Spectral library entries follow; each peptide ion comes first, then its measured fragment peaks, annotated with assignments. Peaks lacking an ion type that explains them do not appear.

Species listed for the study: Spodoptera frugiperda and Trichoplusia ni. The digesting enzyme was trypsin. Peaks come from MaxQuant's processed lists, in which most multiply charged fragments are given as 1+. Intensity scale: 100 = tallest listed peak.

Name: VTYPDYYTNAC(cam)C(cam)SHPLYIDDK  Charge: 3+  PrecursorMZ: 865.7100
110.0717	5	imm. H
129.1024	15	y1-H2O
130.0864	7	y1-NH3
136.0758	100	imm. Y
147.1129	12	y1
173.1286	12	a2
183.1130	13	b2-H2O
185.0922	7	internal PD-CO
201.1235	12	b2
213.0870	28	internal PD
244.1294	5	y2-H2O
262.1398	26	y2
279.0977	3	internal DY
346.1764	8	b3-H2O
374.2074	5	internal PLY
376.1508	24	internal YPD
377.1645	15	y3
490.2512	8	y4
539.2132	5	internal YPDY
602.3196	4	internal PLYID
653.3149	9	y5
863.4529	32	y7
1087.5461	3	y9
1247.5730	4	y10
1407.6034	8	y11
1478.6404	5	y12
1592.6777	7	y13
1693.7279	11	y14
1856.7893	6	y15
2231.9307	9	y18
P(correct): 99%

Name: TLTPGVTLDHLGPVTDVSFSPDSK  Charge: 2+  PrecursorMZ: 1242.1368
120.0809	8	imm. F
129.1024	17	y1-H2O
147.1129	8	y1
155.0815	13	internal PG
187.1441	34	a2
197.1285	6	b2-H2O
213.0870	11	internal PD
215.1391	40	b2
216.1337	11	y2-H2O
234.1449	69	y2
254.1500	18	internal PGV
256.1291	7	internal TPG
300.1189	20	internal SPD
316.1864	11	b3
349.1719	9	y3
355.1978	16	internal TPGV
387.1494	6	internal SPDS
428.2144	14	y4-H2O
446.2247	100	y4
468.2839	7	internal PGVTL
515.2461	10	y5-H2O
533.2554	49	y5
551.3206	9	b6-H2O
583.3087	28	internal PGVTLD
680.3252	16	y6
767.3562	35	y7
866.4247	24	y8
981.4504	8	y9
1007.5494	7	a10
1035.5437	17	b10
1082.4983	11	y10
1120.6403	7	a11
1148.6281	18	b11
1205.6512	12	b12
1278.6201	20	y12
1317.6335	7	y13-H2O
1335.6431	60	y13
1448.7286	15	y14
1585.7909	19	y15
1617.8556	7	b16
1914.9402	9	y18
2150.0847	11	y21-H2O
2168.0862	64	y21
2269.1345	12	y22
P(correct): 99%